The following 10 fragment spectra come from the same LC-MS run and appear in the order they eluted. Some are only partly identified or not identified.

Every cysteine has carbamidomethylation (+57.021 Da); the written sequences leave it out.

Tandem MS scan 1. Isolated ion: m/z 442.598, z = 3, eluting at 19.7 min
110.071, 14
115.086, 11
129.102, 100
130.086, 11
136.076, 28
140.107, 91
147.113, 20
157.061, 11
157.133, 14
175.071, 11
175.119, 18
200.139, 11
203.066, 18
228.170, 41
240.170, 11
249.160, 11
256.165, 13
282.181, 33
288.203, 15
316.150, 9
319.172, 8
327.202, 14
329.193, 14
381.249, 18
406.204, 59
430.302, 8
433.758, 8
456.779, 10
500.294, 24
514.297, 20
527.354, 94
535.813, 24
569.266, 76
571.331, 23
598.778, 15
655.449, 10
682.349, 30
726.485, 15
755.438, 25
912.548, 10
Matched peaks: 147.11 = y1, 430.30 = y3, 527.35 = y4, 655.45 = y5, 726.49 = y6, 912.55 = y8, 456.78 = y8^2, 500.29 = y9^2, 535.81 = y10^2, 571.33 = y11^2, 256.17 = b2, 327.20 = b3, 129.10 = y1-H2O, 130.09 = y1-NH3, 157.13 = a1, 228.17 = a2, 381.25 = PK[Propionyl]V internal
Putative peptide: K[Propionyl]AASGEAKPK[Propionyl]VK
Probability correct: 0.85
Formula: C59H104N16O18
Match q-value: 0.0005
Neutral mass: 1324.772 Da

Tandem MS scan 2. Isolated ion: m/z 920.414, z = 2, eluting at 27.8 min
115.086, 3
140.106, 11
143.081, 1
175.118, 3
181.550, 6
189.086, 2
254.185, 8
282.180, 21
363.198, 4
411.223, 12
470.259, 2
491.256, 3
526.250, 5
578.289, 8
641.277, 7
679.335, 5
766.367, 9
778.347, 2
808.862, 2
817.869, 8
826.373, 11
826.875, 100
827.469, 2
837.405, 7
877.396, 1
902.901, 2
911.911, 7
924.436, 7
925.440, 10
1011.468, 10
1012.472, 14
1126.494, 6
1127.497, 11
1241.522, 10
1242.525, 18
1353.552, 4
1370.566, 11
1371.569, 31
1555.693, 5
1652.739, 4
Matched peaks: 175.12 = y1, 363.20 = y3, 491.26 = y4, 578.29 = y5, 679.34 = y6, 766.37 = y7, 837.41 = y8, 924.44 = y9, 1011.47 = y10, 1126.49 = y11, 1241.52 = y12, 1370.57 = y13, 826.37 = y15^2, 189.09 = b2, 470.26 = b4, 411.22 = PK[Propionyl]E internal, 526.25 = PK[Propionyl]ED internal, 641.28 = PK[Propionyl]EDD internal
Putative peptide: STPK[Propionyl]EDDSSASTSQSTR
Probability correct: 0.90
Formula: C71H118N22O35
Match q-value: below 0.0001
Neutral mass: 1838.813 Da

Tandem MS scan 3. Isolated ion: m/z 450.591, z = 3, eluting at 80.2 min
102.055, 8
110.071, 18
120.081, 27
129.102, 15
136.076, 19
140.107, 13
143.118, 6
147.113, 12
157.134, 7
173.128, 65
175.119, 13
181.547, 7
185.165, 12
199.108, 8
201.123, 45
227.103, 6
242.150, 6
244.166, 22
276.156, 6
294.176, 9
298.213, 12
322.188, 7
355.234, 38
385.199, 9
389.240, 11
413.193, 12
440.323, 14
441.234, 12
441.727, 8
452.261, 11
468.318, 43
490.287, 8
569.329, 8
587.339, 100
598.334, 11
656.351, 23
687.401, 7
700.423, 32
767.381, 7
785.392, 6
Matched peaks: 147.11 = y1, 244.17 = y2, 452.26 = y4, 656.35 = y6, 785.39 = y7, 441.73 = y8^2, 298.21 = b2, 355.23 = b3, 468.32 = b4, 129.10 = y1-H2O, 767.38 = y7-H2O, 440.32 = a4, 413.19 = GFAH internal, 102.06 = immonium E, 110.07 = immonium H, 120.08 = immonium F
Putative peptide: IK[Propionyl]GLPEGFAHPK
Probability correct: 0.80
Neutral mass: 1348.751 Da

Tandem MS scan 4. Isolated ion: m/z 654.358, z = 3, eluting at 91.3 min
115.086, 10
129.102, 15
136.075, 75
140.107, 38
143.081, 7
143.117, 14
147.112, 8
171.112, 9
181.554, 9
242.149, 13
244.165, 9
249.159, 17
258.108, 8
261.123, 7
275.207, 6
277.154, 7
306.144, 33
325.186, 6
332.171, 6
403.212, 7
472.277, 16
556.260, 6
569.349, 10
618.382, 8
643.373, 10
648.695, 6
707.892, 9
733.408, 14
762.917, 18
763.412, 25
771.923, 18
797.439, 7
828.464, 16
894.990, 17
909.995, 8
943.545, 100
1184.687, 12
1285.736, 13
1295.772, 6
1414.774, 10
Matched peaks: 147.11 = y1, 275.21 = y2, 618.38 = y5, 733.41 = y6, 943.55 = y8, 472.28 = y8^2, 1184.69 = y10, 1285.74 = y11, 643.37 = y11^2, 1414.77 = y12, 707.89 = y12^2, 771.92 = y13^2, 828.46 = y14^2, 910.00 = y15^2, 143.08 = b2, 306.14 = b3, 129.10 = y1-H2O, 762.92 = y13-H2O^2, 763.41 = y13-NH3^2, 115.09 = a2, 242.15 = LQ internal, 249.16 = YL-CO internal, 258.11 = QE internal, 277.15 = YL internal, 556.26 = PLDET internal, 136.08 = immonium Y
Putative peptide: AAYLQETGK[Propionyl]PLDETLKK
Probability correct: 0.90
Formula: C88H145N21O29
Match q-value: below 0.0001
Neutral mass: 1960.052 Da

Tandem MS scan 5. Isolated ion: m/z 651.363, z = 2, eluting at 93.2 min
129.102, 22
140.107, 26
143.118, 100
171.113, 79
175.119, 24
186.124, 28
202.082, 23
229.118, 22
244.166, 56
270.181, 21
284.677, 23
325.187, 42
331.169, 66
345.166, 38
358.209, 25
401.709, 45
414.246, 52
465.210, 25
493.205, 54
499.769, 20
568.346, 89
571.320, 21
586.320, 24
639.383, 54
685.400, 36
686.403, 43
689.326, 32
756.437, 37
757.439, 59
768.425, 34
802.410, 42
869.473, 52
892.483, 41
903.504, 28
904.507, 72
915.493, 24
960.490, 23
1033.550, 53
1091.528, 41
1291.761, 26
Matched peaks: 175.12 = y1, 414.25 = y4, 685.40 = y6, 756.44 = y7, 903.50 = y8, 171.11 = b2, 270.18 = b3, 143.12 = a2
Putative peptide: GIVEFASK[Propionyl]PAAR
Probability correct: 0.90
Formula: C59H96N16O17
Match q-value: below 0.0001
Neutral mass: 1300.711 Da

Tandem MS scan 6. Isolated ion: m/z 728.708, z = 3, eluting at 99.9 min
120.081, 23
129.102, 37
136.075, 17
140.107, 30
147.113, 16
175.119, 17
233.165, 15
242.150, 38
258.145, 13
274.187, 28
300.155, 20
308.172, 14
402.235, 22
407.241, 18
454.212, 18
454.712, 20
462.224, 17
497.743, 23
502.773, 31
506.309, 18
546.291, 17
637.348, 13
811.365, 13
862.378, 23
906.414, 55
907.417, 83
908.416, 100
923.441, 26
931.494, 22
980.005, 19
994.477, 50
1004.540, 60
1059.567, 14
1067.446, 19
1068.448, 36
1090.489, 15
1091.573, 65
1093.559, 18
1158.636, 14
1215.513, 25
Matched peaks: 147.11 = y1, 1004.54 = y8, 502.77 = y8^2, 1091.57 = y9, 546.29 = y9^2, 308.17 = b3, 407.24 = b4, 506.31 = b5, 637.35 = b6, 923.44 = b9, 462.22 = b9^2, 994.48 = b10, 497.74 = b10^2, 129.10 = y1-H2O, 258.15 = y2-H2O, 906.41 = b9-NH3, 136.08 = immonium Y
Putative peptide: LGHVVMGNN[Deamidated]AVSPYQQVIEK
Probability correct: 0.55
Not ruled out: LGHVVMGN[Deamidated]NAVSPYQQVIEK [0.35]
These differ only in where the modification sits.
Neutral mass: 2183.102 Da

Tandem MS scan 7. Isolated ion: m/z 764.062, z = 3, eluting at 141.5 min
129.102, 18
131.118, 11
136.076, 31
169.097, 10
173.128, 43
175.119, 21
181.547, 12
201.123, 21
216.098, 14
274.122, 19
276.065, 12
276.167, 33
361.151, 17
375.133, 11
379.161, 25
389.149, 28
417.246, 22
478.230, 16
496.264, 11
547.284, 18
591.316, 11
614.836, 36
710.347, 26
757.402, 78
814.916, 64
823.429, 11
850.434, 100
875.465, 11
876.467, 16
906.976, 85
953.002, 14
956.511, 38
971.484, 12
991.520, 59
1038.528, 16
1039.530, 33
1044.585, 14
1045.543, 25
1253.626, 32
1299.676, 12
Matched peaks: 175.12 = y1, 276.17 = y2, 547.28 = y5, 710.35 = y6, 823.43 = y7, 991.52 = y9, 496.26 = y9^2, 201.12 = b2, 173.13 = a2, 136.08 = immonium Y
Putative peptide: SLGQWLQ[Deamidated]EEKVPAIYGVDTR
Probability correct: 0.75
Not ruled out: SLGQ[Deamidated]WLQEEKVPAIYGVDTR [0.10]
These differ only in where the modification sits.
Neutral mass: 2289.164 Da

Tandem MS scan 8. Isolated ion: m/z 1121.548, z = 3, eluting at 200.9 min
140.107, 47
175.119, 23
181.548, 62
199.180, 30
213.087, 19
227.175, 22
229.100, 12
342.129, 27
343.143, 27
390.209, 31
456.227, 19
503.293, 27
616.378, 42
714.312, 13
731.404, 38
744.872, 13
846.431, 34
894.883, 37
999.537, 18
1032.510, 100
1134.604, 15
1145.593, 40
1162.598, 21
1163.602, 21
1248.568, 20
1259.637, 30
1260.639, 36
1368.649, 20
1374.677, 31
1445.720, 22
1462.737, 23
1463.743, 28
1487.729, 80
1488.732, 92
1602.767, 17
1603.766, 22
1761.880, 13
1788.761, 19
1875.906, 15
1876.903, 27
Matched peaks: 175.12 = y1, 390.21 = y3, 503.29 = y4, 616.38 = y5, 731.40 = y6, 846.43 = y7, 1032.51 = y8, 1145.59 = y9, 1487.73 = y12, 1602.77 = y13, 227.18 = b2, 999.54 = b8, 1162.60 = b9, 1374.68 = b11, 1445.72 = b12, 1875.91 = b15, 199.18 = a2, 1134.60 = a9, 213.09 = PD internal, 229.10 = PM internal, 343.14 = PMN internal, 456.23 = PMNI internal, 714.31 = PDAK[Propionyl]MD internal, 1163.60 = b9 M+1, 1488.73 = y12 M+1, 1603.77 = y13 M+1, 1876.90 = b15 M+1
Putative peptide: LLNTWTNRYPDAK[Propionyl]MDPMNIWDDIITNR
Probability correct: 0.90
Formula: C149H228N40O45S2
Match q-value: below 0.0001
Neutral mass: 3361.622 Da

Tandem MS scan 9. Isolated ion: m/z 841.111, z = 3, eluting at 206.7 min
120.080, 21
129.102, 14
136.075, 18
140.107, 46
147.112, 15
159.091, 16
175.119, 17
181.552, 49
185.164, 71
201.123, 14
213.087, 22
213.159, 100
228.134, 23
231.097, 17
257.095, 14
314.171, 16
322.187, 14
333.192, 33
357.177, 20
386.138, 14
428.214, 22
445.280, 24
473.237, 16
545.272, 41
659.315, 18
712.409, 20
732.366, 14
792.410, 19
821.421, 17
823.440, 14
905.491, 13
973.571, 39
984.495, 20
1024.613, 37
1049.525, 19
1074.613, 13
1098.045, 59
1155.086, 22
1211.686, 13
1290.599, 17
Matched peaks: 147.11 = y1, 333.19 = y2, 545.27 = y4, 659.32 = y5, 1290.60 = y10, 1049.53 = y16^2, 1098.05 = y17^2, 732.37 = y17^3, 213.16 = b2, 129.10 = y1-H2O, 185.16 = a2, 792.41 = PMIK[Propionyl]EH internal, 159.09 = immonium W
Putative peptide: LVLPMIK[Propionyl]EHIMQMLQNPDWK picked at isotope +1
Probability correct: 0.40
Neutral mass: 2520.311 Da (M+1 peak)

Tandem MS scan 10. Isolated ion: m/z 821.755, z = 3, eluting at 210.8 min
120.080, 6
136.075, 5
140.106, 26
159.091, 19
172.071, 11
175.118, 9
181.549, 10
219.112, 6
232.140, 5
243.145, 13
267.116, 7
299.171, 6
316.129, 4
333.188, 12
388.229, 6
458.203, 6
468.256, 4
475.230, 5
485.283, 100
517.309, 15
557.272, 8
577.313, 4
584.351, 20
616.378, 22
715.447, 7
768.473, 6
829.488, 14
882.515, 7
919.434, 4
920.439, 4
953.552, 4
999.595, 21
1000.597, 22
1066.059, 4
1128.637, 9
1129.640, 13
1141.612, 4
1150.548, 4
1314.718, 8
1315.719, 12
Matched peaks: 175.12 = y1, 232.14 = y2, 333.19 = y3, 517.31 = y4, 616.38 = y5, 715.45 = y6, 829.49 = y7, 999.60 = y9, 1128.64 = y10, 1314.72 = y11, 919.43 = b9, 267.12 = a2, 136.08 = immonium Y, 159.09 = immonium W, 1000.60 = y9 M+1, 1315.72 = y11 M+1
Putative peptide: YMNSGPVVAMVWEGLNVVK[Propionyl]TGR
Probability correct: 0.90
Formula: C110H175N29O31S2
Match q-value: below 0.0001
Neutral mass: 2462.243 Da

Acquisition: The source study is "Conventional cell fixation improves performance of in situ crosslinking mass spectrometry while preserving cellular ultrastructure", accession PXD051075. Organisms in this study: Escherichia coli and Homo sapiens. Sample details: strain: A549; material: cells; treatment: 4% formaldehyde fixation; dose: 1 mM labeling reagent; time: 30 min labeling; medium: Ham's F-12K with 10% FBS. Proteolytic enzyme: trypsin. For these measurements the instrument was Orbitrap Eclipse and fragmentation was done by HCD.